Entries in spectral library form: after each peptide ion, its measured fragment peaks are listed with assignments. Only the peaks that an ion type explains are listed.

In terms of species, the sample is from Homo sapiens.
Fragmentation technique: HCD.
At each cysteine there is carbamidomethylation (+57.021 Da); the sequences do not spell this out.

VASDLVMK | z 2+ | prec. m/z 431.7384
129.10   20 y1-H2O
130.09   9 y1-NH3
143.12   72 a2
147.11   16 y1
171.11   40 b2
213.16   2 int LV
258.15   2 b3
260.14   6 y2-H2O
274.10   8 int ASD
278.15   46 y2
316.15   33 int SDL
328.18   2 int DLV
377.22   20 y3
415.22   23 int SDLV
422.73   3 prec-H2O^2
458.26   2 a5
468.24   6 b5-H2O
486.26   13 b5
490.30   20 y4
605.33   11 y5
692.36   100 y6
745.39   13 y7-H2O
763.40   86 y7
Probability: 0.99